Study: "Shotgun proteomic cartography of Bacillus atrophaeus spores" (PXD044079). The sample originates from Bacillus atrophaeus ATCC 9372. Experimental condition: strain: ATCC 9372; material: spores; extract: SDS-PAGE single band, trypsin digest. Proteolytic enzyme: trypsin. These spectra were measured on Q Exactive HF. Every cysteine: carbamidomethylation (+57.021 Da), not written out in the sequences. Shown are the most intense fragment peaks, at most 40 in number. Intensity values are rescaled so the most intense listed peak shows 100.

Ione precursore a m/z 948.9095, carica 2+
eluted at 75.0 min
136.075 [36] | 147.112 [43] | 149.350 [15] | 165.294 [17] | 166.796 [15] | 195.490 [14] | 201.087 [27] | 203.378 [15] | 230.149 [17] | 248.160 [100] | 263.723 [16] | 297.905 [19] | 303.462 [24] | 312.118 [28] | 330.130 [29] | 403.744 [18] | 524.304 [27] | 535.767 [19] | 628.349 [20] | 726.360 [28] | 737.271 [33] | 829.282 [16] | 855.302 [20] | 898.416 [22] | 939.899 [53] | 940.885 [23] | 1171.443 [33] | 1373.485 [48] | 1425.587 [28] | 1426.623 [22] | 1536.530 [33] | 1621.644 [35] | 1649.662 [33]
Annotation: 136.08 = imm Y | 147.11 = y1 | 201.09 = b2 | 230.15 = y2-H2O | 248.16 = y2 | 312.12 = b3-H2O | 330.13 = b3 | 524.30 = y4 | 726.36 = y6 | 737.27 = b8 | 898.42 = y8 | 939.90 = p-H2O²⁺ | 1171.44 = b12 | 1373.49 = b14 | 1425.59 = y13 | 1649.66 = b16
ID: EAEAAGADYVGDSDYITK with a sodium ion in place of a proton (+21.982 Da); the site is not settled 90%
Taxon: Bacillus atrophaeus | Measured neutral mass: 1895.804 Da